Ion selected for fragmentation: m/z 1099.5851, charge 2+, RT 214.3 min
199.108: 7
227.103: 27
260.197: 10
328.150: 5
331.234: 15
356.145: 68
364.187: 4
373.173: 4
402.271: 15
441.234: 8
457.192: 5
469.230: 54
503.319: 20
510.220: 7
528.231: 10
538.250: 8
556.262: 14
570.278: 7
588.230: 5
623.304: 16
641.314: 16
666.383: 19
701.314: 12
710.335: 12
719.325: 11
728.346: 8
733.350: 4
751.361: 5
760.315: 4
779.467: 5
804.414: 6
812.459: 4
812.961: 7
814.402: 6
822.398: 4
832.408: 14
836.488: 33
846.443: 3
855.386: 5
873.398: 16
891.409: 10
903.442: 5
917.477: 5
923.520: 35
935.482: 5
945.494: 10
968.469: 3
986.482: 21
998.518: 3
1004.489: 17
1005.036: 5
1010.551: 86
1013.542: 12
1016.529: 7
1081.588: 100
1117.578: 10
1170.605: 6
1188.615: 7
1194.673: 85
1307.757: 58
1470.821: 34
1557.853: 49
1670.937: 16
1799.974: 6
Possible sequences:
1. ATPEELSYLLASSGLYTAALK: 0.99
Formula: C100H160N22O33; Matched intensity: 87%; Bond coverage: 17 of 20; Organism: Drosophila melanogaster; Measured neutral mass: 2197.156 Da
Matched peaks: 1081.588 (y11), 1010.551 (y10), 1194.673 (y12), 356.145 (int PEE), 1307.757 (y13), 469.230 (int PEEL), 1557.853 (y15), 923.520 (y9), 1470.821 (y14), 836.488 (y8), 227.103 (int PE), 986.482 (b9-H2O), 503.319 (y5), 666.383 (y6), 1004.489 (b9), 623.304 (b6-H2O), 641.314 (b6), 1670.937 (y16), 873.398 (b8-H2O), 331.234 (y3), 402.271 (y4), 556.262 (int PEELS), 1013.542 (y19²⁺), 710.335 (b7-H2O), 719.325 (int PEELSY), 260.197 (y2), 1117.578 (b10), 528.231 (b5), 891.409 (b8), 728.346 (b7), 199.108 (int TP), 510.220 (b5-H2O), 1188.615 (b11), 1170.605 (b11-H2O), 1799.974 (y17), 457.192 (int TPEE), 1005.036 (y19-NH3²⁺), 328.150 (int TPE), 779.467 (y7), 364.187 (int LSY)

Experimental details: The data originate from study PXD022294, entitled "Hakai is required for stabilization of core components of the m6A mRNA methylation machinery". Sample from Drosophila melanogaster. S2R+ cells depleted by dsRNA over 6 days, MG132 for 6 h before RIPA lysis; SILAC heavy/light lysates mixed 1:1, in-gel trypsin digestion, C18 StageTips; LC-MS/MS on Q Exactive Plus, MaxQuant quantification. Sample details: strain: S2R+; material: cells; genotype: control knockdown (lacZ dsRNA). The sample was digested using trypsin. Data were collected with HCD fragmentation on Q Exactive Plus.